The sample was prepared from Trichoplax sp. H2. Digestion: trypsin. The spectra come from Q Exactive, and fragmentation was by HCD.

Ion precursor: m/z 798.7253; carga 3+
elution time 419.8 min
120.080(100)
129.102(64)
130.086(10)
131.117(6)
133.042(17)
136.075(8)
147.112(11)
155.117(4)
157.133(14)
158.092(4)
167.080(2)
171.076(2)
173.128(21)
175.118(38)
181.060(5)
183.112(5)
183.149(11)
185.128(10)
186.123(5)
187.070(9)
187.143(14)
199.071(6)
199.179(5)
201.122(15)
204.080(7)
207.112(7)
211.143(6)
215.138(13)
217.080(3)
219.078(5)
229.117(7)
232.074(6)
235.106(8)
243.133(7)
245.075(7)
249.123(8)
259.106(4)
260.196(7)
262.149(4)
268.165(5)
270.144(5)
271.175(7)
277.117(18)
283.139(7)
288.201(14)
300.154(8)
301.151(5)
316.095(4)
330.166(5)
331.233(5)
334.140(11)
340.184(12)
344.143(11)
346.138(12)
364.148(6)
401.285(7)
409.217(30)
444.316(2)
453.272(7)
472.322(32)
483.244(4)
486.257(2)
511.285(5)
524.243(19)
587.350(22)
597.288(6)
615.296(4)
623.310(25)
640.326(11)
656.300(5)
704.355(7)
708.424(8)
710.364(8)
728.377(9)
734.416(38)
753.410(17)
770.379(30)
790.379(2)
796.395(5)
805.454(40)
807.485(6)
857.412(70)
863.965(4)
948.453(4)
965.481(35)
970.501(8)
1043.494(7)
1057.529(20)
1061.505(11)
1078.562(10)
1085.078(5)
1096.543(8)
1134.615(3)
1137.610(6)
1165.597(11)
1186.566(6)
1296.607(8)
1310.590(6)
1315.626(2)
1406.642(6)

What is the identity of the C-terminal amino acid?
Arginine, written R.

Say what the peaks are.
[(175.118, "y1"), (262.149, "y2"), (409.217, "y3"), (524.243, "y4"), (623.310, "y5"), (770.379, "y6"), (857.412, "y7"), (970.501, "y8"), (1057.529, "y9"), (1186.566, "y10"), (245.075, "b2"), (486.257, "b4"), (615.296, "b5"), (728.377, "b6"), (1061.505, "b9"), (158.092, "y1-NH3"), (1315.626, "y11-H2O"), (597.288, "b5-H2O"), (710.364, "b6-H2O"), (1043.494, "b9-H2O"), (1406.642, "b12-H2O"), (217.080, "a2"), (330.166, "a3"), (334.140, "FGE internal"), (346.138, "FES-H2O internal"), (364.148, "FES internal"), (120.080, "imm F")]

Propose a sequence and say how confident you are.
EDLKEIFGEFESISFVDFSR, 99%
Likely co-fragmented peptide: LADLMEEHLEELATIETLDSGAVYTLALK, 4+, precursor 797.91. Ions: y1 147.112, b2 185.128, y2 260.196, b3 300.154, y3 331.233, y4 444.316, y6 708.424, y11 1137.610, b11 1310.590